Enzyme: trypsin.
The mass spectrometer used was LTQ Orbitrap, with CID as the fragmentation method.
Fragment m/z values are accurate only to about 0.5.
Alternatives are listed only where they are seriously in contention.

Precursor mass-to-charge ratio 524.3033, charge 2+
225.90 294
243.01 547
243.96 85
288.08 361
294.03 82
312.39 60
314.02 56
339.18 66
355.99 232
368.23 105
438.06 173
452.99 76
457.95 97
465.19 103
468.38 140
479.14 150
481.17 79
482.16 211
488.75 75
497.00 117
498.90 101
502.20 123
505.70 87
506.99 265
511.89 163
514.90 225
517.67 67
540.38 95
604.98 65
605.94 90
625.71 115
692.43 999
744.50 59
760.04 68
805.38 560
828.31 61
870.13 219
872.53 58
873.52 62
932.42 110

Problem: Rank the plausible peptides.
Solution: NQIYQLLR, probability 95%

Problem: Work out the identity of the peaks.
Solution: 288.08 y2 +LR | 692.43 y5 +YQL | 805.38 y6 +I | 243.01 b2 +NQ | 355.99 b3 +I | 873.52 b7 | 225.90 b2-NH3 | 339.18 b3-NH3 | 502.20 b4-NH3

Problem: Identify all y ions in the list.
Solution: y2, y5 and y6.